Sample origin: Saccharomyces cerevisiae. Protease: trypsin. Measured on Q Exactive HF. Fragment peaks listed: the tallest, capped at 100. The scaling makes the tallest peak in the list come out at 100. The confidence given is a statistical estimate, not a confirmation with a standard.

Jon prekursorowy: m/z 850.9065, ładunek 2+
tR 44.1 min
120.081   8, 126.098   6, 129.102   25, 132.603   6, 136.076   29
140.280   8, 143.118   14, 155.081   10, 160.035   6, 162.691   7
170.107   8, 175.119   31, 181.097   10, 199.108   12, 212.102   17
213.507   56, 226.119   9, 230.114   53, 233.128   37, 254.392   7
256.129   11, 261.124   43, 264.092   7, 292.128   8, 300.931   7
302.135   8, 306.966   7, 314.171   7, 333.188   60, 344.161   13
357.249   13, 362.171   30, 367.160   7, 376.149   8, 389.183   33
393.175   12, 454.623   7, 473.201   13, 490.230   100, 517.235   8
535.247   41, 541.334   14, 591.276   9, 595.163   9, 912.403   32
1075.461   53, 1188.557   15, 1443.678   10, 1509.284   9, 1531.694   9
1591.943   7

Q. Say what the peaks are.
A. 136.076 -> immonium Y | 175.119 -> y1 | 256.129 -> internal GPT | 302.135 -> internal VDS | 333.188 -> y3 | 517.235 -> y5-H2O | 535.247 -> y5 | 912.403 -> y8 | 1075.461 -> y9 | 1188.557 -> y10 | 1443.678 -> y13

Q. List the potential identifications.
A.
1. KEGPTIYYVDSDGTR | very strong, 99%

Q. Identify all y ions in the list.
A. y1, y3, y5, y8, y9, y10 and y13.

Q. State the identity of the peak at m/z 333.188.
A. The m/z 333.188 peak is y3, meaning the last 3 residues (GTR), charge 1+.